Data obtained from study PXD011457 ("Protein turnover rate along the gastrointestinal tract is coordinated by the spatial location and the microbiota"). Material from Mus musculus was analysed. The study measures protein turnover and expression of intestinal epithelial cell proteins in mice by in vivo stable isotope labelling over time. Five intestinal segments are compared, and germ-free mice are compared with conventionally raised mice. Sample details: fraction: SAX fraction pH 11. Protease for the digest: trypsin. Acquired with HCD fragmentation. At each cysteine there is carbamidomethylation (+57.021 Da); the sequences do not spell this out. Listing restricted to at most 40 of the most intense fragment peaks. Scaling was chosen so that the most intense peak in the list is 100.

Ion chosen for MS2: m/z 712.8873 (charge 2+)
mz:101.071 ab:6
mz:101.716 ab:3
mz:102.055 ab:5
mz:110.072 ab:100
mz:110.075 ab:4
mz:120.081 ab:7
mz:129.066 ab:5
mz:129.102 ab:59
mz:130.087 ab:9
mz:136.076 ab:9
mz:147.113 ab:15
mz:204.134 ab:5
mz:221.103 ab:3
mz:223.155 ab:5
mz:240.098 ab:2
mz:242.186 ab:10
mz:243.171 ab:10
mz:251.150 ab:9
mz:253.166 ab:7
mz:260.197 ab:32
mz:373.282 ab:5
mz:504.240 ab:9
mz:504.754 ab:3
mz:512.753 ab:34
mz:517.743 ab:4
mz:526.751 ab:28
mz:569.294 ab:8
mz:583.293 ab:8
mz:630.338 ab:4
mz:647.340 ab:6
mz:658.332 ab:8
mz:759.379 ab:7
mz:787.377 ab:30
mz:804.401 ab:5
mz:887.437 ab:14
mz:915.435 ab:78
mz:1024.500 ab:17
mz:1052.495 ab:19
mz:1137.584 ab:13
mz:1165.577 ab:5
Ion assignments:
Imm-Q 101.071
Imm-E 102.055
Imm-H 110.072
internal HL-28 223.155
y2-18 242.186
y2-17 243.171
internal HL 251.150
b2-17 253.166
y2 260.197
y3 373.282
b8-18^2+ 517.743
b8^2+ 526.751
y9-18^2+ 569.294
b9^2+ 583.293
a5 630.338
b10^2+ 647.340
b5 658.332
a6 759.379
b6 787.377
a7 887.437
b7 915.435
a8 1024.500
b8 1052.495
a9 1137.584
b9 1165.577
Putative peptide: LREQMEQHLKL
How sure: 99%
Theoretical neutral mass: 1423.7606 Da
Precursor mass error: -0.4 ppm
Share of listed intensity explained: 72%
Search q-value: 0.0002
Protein: Medium-chain acyl-CoA ligase ACSF2, mitochondrial (Acsf2, Q8VCW8)
Position in protein: 605-615
Measured neutral mass: 1423.760 Da
Residues whose order the peaks leave open: L1-M5